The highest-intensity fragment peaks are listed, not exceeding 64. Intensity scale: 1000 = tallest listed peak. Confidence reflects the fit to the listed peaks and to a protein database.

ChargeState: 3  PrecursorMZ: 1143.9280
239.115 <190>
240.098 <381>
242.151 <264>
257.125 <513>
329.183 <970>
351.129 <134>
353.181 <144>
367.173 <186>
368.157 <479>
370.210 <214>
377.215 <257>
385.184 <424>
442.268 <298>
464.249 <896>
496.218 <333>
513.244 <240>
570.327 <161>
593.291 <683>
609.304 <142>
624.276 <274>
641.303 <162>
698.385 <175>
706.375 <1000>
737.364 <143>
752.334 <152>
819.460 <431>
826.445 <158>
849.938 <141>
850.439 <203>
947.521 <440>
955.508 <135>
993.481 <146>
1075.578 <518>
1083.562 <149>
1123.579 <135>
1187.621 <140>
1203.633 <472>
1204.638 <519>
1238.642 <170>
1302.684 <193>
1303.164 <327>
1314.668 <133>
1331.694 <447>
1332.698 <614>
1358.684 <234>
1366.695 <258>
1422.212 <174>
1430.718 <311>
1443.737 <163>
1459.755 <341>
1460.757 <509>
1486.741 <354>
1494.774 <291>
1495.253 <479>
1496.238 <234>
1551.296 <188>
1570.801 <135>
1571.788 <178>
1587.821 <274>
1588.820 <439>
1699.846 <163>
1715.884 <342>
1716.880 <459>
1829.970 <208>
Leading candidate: none found
Observed mass: 3428.762 Da

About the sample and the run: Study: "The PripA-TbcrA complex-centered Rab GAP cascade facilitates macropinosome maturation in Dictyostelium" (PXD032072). The sample is from Dictyostelium discoideum. Digestion protease: trypsin. Tandem mass spectra were obtained on Q Exactive by means of HCD fragmentation.